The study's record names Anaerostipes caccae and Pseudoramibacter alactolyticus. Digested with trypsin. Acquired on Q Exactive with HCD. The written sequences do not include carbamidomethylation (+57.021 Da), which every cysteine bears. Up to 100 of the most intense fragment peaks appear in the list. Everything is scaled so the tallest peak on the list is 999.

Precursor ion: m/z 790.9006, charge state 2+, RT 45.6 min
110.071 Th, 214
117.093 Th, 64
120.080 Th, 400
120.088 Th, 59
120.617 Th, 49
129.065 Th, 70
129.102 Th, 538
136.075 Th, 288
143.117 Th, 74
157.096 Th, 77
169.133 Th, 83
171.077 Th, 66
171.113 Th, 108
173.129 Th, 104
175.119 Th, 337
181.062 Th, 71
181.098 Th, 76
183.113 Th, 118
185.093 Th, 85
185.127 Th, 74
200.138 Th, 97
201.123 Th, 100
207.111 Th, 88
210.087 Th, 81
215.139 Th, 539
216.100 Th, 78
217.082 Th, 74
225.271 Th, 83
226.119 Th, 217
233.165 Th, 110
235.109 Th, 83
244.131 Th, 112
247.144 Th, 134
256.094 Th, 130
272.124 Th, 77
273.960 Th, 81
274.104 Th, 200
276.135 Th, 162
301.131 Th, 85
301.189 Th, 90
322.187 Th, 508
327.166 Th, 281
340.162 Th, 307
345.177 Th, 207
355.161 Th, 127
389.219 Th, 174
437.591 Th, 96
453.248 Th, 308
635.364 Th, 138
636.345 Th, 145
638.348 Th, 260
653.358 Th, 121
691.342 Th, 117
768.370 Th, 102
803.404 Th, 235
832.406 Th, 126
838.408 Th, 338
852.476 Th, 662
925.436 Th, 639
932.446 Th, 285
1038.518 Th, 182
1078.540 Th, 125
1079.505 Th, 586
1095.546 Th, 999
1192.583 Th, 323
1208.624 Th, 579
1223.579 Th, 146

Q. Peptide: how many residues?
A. 16 residues in total.

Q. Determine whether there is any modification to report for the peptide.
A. No reportable modification.

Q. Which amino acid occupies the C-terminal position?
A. Arginine, i.e. R.

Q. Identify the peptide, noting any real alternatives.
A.
  ESGVLGLSGGISSDFR (prob. 99%)

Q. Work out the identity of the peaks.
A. 175.119 y1 | 322.187 y2 | 838.408 y8 | 925.436 y9 | 1038.518 y10 | 1095.546 y11 | 1208.624 y12 | 217.082 b2 | 274.104 b3 | 256.094 b3-H2O | 355.161 b4-H2O | 638.348 b7-H2O | 226.119 int SGV-H2O | 244.131 int SGV | 345.177 int GISS | 120.080 Imm-F

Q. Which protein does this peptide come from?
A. Acetate kinase (ackA, B0M9X0, Anaerostipes caccae), residues 272 to 287.